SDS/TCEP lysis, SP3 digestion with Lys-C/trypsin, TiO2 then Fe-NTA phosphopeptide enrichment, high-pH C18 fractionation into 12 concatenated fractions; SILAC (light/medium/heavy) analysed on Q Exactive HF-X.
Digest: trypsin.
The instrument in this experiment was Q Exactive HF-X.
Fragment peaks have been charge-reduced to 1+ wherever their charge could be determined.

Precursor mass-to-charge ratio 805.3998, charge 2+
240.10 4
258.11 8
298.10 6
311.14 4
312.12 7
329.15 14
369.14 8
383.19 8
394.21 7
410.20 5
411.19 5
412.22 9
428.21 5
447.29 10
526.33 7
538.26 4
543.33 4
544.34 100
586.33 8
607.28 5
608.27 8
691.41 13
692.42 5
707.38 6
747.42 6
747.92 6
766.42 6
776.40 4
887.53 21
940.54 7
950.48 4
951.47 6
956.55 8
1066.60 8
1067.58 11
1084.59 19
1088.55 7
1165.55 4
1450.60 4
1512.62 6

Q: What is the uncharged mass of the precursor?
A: 1608.785 Da, i.e. (m/z − 1.00728) × 2.

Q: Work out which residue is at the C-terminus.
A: Lysine [K].

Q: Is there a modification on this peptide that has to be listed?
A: Yes, namely phosphorylation on S6 and a SILAC label on K14.

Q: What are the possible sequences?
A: QEAVQS[Phospho]PVFPPAQK[Label:2H(4)]
Confidence in the match: 99%
Other candidates: none in contention

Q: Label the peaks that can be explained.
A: y5 544.34 | y8 887.53 | b3 329.15 | y6 691.41 | y4 447.29 | b2 258.11 | y9-H3PO4 956.55 | int. PPAQ 394.21 | b3-NH3 312.12 | b4 428.21 | b4-H2O 410.20 | b4-NH3 411.19 | b5-H2O 538.26 | y10-NH3 1165.55 | b2-H2O 240.10 | b3-H2O 311.14

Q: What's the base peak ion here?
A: m/z 544.34 corresponds to y5, i.e. the last 5 residues (PPAQK), charge 1+.